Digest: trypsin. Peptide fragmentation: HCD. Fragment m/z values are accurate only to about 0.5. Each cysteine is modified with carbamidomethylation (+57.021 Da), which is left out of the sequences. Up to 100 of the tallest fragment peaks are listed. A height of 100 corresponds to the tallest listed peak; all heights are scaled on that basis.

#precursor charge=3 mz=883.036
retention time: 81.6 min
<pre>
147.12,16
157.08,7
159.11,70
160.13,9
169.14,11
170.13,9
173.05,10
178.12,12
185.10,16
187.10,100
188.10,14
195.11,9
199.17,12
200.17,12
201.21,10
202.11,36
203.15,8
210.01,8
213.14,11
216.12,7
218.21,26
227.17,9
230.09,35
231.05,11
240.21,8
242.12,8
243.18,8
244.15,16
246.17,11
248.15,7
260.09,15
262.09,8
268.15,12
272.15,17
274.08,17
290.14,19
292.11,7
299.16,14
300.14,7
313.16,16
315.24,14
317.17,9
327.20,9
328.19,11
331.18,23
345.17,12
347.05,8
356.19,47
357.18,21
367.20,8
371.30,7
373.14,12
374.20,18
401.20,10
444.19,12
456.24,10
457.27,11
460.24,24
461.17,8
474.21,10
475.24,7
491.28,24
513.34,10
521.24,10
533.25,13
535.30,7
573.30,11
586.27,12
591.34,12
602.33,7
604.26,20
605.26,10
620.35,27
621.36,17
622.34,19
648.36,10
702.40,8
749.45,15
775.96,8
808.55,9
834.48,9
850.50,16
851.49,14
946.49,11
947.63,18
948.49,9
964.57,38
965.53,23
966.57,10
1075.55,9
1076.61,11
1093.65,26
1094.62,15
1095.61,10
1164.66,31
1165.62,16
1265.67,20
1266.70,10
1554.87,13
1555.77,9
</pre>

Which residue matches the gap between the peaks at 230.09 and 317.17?
Observed 87.08, residue mass 87.03, matched to serine (S).

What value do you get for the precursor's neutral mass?
A neutral mass of 2646.086 Da follows from (m/z − 1.00728) × 3.

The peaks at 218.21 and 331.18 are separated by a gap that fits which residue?
The match is leucine or isoleucine (L/I): gap 112.97, residue mass 113.08.

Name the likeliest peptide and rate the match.
1. [+43.0058]-WSGFSDGAIECETAENTEECIAK 90%

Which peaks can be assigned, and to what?
imm(W) (159.11), b3-H2O (356.19), y8 (964.57), a1 (202.11), b1 (230.09), y10 (1164.66), y5 (620.35), y2 (218.21), y9 or b10 (1093.65), y4 (491.28), y8 iso1 (965.53), y3 (331.18), y11 (1265.67), b3 (374.20), y1 (147.12), y10 iso1 (1165.62), y7 (850.50), y6 (749.45), b2-H2O (299.16), y13 or b14 (1554.87), y2-H2O (200.17), b9-H2O or y8-H2O (946.49), b4 (521.24), y11 iso1 (1266.70), y9-H2O or b10-H2O (1075.55), b2 (317.17), y5-H2O (602.33)